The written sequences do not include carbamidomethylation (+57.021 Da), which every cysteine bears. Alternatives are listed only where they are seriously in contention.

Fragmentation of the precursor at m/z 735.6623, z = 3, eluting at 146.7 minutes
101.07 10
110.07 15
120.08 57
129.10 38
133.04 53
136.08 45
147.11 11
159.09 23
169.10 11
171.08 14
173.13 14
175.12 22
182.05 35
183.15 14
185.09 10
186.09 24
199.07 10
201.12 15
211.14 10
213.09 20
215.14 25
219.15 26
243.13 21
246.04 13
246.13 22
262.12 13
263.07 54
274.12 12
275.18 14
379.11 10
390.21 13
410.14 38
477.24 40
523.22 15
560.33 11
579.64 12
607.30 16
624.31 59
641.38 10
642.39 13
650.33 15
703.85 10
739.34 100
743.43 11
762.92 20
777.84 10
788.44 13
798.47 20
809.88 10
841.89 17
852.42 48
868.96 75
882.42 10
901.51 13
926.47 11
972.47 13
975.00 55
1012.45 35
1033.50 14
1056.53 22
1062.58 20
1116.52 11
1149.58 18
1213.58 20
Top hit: DM[Oxidation]FLKPDLGCCLDFSTNR - 0.99
Chemical formula: C93H145N25O31S3
Error: -2.3 ppm
Share of listed intensity explained: 39%
Backbone bonds with an ion: 12 of 17
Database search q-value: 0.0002
Source protein: MYB binding protein 1a (MYBBP1A, A0A8V1AI99)
Position in protein: 413-430
Species: Gallus gallus
Measured neutral mass: 2203.965 Da
Residues whose order the peaks leave open: D1-M2, P6-G9, T16-N17
Annotated peaks:
- y6, 739.34
- y5, 624.31
- imm. F, 120.08
- b2, 263.07
- imm. C(cam), 133.04
- y7, 852.42
- y4, 477.24
- b3, 410.14
- y8, 1012.45
- y1, 175.12
- y14 2+, 841.89
- b4, 523.22
- b9, 1033.50
- y3, 390.21
- y13 2+, 777.84
- b2-CH4SO, 199.07

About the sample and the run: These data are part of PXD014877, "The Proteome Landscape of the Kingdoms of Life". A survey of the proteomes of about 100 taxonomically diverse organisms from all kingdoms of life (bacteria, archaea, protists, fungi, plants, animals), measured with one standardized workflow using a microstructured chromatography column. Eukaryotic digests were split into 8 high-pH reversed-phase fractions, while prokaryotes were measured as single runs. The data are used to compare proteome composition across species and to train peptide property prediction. Recorded for this sample: organism: Gallus gallus; fraction: high-pH fraction 7. Digested with trypsin. MS2 spectra: HCD, acquired on Q Exactive.